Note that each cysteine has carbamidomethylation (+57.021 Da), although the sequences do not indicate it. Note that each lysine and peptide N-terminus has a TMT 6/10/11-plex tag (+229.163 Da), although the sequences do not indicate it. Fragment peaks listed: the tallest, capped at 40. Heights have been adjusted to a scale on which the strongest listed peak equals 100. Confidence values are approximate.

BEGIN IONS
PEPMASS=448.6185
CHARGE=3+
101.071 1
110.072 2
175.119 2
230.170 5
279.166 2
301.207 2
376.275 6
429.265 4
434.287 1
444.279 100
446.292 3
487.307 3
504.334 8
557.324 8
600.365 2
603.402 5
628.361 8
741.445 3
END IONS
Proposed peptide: AQQALVQK (prob. 99%)
Modified residues: only the fixed ones
Calculated monoisotopic mass: 1342.8338 Da
Error: -0.1 ppm
Backbone bonds with an ion: 7 of 7
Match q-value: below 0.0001
Protein match: ATP synthase peripheral stalk subunit b, mitochondrial (Atp5pb, P19511)
Species: Rattus norvegicus
Residues the ladder does not order: none
Peak annotations:
101.07  imm. Q
230.17  intact tag
301.21  b1
376.28  y1
429.27  b2
487.31  y2-NH3
504.33  y2
557.32  b3
600.37  a4
603.40  y3
628.36  b4
741.45  b5

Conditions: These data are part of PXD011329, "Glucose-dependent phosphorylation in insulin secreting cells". Taxon: Rattus norvegicus. RIPA lysis, TCEP reduction, iodoacetamide alkylation, methanol/chloroform precipitation, trypsin/LysC digestion, TMT10plex labelling and pooling, TiO2 phosphopeptide enrichment; nano RP-LC MS/MS on an LTQ Orbitrap Elite with C18 PepMap columns. Conditions of this sample: strain: INS-1E; material: cell lysate; medium: Krebs-Ringer bicarbonate HEPES buffer; multiplexed conditions: high glucose 16.7 mM and low glucose 2.5 mM at 5, 30 and 60 min. Peptides were produced with trypsin as the protease. The instrument used was LTQ Orbitrap Elite.